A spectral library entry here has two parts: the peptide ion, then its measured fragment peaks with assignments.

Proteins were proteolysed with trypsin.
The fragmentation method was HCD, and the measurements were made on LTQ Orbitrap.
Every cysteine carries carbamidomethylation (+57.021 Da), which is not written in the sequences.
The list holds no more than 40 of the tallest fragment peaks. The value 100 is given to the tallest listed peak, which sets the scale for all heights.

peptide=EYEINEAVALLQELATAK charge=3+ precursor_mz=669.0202
MZ 136.076 | y 15 | assignment Imm-Y;
MZ 147.113 | y 21 | assignment y1;
MZ 157.134 | y 20 | assignment int. AL-CO;
MZ 171.112 | y 16 | assignment int. AV;
MZ 185.128 | y 15 | assignment int. AL;
MZ 218.151 | y 31 | assignment y2;
MZ 242.150 | y 24 | assignment int. LQ;
MZ 244.093 | y 28 | assignment int. NE;
MZ 247.109 | y 44;
MZ 265.119 | y 28 | assignment a2;
MZ 275.103 | y 29 | assignment b2-H2O;
MZ 315.130 | y 27 | assignment int. NEA;
MZ 319.198 | y 37 | assignment y3;
MZ 339.163 | y 13;
MZ 371.195 | y 14 | assignment int. LQE;
MZ 372.213 | y 16;
MZ 390.235 | y 37 | assignment y4;
MZ 404.146 | y 33 | assignment b3-H2O;
MZ 414.199 | y 16 | assignment int. NEAV;
MZ 422.154 | y 14 | assignment b3;
MZ 503.320 | y 35 | assignment y5;
MZ 594.657 | y 14;
MZ 598.323 | y 14;
MZ 614.349 | y 14 | assignment y6-H2O;
MZ 632.364 | y 52 | assignment y6;
MZ 649.275 | y 20 | assignment b5;
MZ 742.417 | y 14 | assignment y7-H2O;
MZ 743.395 | y 38 | assignment y7-NH3;
MZ 744.409 | y 14;
MZ 760.439 | y 86;
MZ 761.427 | y 34;
MZ 831.347 | y 19 | assignment b7-H2O;
MZ 832.334 | y 14 | assignment b7-NH3;
MZ 849.364 | y 37 | assignment b7;
MZ 873.505 | y 100 | assignment y8;
MZ 930.431 | y 22 | assignment b8-H2O;
MZ 948.429 | y 17 | assignment b8;
MZ 986.577 | y 45 | assignment y9;
MZ 1019.458 | y 17 | assignment b9;
MZ 1057.626 | y 47 | assignment y10
Match confidence: secure, 99%